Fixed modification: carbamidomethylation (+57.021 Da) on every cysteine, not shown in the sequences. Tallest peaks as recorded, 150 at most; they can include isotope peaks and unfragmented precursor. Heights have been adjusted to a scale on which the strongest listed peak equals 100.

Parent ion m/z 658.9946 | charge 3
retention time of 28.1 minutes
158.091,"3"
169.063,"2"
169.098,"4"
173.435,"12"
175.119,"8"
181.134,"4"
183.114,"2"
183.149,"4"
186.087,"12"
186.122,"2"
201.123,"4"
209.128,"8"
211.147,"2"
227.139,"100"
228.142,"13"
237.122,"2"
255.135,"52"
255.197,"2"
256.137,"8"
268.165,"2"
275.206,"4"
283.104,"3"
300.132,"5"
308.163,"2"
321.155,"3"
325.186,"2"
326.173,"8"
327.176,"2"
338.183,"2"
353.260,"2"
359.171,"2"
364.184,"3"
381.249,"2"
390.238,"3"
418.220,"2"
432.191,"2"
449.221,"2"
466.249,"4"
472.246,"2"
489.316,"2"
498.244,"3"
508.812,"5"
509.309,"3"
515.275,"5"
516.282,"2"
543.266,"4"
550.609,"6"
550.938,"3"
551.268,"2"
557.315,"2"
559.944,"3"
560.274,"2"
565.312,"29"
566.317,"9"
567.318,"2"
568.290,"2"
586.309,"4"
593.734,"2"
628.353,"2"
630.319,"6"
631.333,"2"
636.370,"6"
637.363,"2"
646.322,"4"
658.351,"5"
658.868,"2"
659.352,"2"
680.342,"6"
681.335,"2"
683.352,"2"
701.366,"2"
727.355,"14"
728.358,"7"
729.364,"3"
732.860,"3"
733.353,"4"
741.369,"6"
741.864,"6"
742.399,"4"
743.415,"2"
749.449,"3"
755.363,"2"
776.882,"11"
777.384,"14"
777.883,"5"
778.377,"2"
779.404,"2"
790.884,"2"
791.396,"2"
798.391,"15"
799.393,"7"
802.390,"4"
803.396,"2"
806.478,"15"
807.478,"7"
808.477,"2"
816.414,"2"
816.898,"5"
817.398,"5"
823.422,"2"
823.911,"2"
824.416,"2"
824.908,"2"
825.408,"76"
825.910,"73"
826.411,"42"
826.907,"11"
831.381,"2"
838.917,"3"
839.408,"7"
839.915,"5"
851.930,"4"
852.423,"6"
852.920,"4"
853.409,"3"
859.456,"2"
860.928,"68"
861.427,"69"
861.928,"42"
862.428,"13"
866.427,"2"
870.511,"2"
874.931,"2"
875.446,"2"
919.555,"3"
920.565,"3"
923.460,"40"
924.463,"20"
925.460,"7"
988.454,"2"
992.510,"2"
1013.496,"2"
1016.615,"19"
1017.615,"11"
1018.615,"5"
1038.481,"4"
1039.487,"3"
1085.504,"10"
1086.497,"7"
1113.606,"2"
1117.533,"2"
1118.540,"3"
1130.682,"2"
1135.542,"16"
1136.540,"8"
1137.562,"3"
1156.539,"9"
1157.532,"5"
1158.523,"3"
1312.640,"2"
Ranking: {"EVTPAWRPN(deam)GSVDVQYR": "99%"}
Modified residues: deamidation on N9
Intensity explained: 15%
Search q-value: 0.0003
Measured neutral mass: 1973.962 Da
Order not shown by the fragments: E1-T3, P4-W6
Peak identities:
y1-NH3+: 158.091
y1+: 175.119
a2+: 201.123
y2-NH3+: 321.155
y2+: 338.183
y3-NH3+: 449.221
y3+: 466.249
y4+: 565.312
y4+ isotope: 566.317
y4+ 2nd isotope: 567.318
y11++: 646.322
y5+: 680.342
b14++: 755.363
y6+: 779.404
y14++: 823.422
y7+: 866.427
y8+: 923.460
y8+ isotope: 924.463
y8+ 2nd isotope: 925.460
y9+: 1038.481
y9+ isotope: 1039.487
y10-H2O+: 1117.533
y10+: 1135.542
y10+ isotope: 1136.540

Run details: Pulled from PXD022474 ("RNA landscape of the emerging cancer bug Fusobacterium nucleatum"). The sample is from Fusobacterium nucleatum subsp. nucleatum ATCC 23726. The sample: strain: ATCC 23726. Digestion protease: trypsin. Mass spectrometer Orbitrap Fusion, fragmentation HCD.